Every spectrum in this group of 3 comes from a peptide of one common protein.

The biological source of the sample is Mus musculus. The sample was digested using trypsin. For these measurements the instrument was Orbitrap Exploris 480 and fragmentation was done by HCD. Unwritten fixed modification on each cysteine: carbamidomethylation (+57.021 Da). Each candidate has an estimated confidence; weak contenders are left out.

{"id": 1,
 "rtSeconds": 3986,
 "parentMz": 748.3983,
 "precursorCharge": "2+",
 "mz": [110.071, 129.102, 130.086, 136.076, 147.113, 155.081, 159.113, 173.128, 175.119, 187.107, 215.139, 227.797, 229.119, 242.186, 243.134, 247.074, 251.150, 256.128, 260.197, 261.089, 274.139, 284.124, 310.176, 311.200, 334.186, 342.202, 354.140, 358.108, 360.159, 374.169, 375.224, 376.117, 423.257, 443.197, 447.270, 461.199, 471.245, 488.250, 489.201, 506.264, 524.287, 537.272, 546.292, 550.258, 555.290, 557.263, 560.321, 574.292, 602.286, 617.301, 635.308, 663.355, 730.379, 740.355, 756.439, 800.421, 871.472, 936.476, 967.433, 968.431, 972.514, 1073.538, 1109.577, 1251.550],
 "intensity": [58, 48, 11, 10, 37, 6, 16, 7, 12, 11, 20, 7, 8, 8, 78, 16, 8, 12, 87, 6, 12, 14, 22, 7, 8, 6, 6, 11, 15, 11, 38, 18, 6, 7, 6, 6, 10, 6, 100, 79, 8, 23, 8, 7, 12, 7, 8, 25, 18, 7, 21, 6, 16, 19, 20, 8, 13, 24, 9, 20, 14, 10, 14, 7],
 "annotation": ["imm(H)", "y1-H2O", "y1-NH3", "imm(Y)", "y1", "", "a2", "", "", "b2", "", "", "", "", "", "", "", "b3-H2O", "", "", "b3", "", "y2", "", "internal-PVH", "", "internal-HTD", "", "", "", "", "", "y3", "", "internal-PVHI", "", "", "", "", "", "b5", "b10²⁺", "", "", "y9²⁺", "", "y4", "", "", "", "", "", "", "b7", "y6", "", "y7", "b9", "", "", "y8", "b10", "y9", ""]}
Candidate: SVSIHTDPVHIYK (firm)

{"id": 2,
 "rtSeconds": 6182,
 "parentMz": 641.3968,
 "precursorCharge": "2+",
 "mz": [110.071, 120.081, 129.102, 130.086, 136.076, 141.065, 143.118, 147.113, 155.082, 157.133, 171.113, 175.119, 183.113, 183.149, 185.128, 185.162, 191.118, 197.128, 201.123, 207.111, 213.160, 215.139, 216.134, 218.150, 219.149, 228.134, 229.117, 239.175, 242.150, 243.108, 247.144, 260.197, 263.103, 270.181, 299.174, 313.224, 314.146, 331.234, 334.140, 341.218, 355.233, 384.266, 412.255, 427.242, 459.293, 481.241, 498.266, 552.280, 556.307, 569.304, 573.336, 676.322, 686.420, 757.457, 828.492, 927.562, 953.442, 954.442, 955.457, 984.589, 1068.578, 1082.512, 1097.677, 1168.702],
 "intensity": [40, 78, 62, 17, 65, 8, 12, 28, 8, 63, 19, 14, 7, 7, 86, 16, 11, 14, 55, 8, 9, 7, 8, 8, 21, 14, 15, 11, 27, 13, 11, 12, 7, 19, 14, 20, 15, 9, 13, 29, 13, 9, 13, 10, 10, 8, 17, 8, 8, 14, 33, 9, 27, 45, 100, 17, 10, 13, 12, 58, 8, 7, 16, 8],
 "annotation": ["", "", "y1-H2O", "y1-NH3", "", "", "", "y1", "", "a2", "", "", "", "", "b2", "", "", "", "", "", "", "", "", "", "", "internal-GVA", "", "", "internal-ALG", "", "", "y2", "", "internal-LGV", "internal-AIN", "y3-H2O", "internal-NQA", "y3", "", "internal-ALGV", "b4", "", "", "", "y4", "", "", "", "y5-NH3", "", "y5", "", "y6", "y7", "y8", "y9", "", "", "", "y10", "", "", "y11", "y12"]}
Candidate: IALGVAAINQAIK (firm)

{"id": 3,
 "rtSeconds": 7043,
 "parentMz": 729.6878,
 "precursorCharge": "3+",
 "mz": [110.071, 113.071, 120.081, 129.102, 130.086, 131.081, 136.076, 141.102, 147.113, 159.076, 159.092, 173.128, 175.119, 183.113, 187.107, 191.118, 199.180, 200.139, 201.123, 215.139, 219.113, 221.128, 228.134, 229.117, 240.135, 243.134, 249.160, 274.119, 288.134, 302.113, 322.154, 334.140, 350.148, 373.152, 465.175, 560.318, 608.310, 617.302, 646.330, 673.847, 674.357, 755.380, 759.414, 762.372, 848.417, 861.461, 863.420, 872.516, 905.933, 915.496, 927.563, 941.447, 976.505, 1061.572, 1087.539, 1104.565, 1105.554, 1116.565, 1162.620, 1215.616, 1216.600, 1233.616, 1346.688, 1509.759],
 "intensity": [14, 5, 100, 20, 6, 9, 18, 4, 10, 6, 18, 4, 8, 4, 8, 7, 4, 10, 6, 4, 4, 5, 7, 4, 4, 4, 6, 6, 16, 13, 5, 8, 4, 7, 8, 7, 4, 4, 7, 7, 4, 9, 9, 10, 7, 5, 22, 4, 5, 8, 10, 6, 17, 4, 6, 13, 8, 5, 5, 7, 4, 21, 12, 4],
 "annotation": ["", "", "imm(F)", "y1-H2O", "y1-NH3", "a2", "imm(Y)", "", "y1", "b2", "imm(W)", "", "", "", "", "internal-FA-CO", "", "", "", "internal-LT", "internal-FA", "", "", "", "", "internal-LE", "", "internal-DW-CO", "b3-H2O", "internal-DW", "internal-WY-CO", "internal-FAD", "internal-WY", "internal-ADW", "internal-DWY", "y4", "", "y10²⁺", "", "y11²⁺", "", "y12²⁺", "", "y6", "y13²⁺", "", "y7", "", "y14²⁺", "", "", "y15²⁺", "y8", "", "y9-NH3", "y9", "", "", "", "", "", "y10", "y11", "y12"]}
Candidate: GTFADWYLEQLTSDREQK (good)

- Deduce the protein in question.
  IQ motif containing GTPase activating protein 3 (Iqgap3, F8VQ29).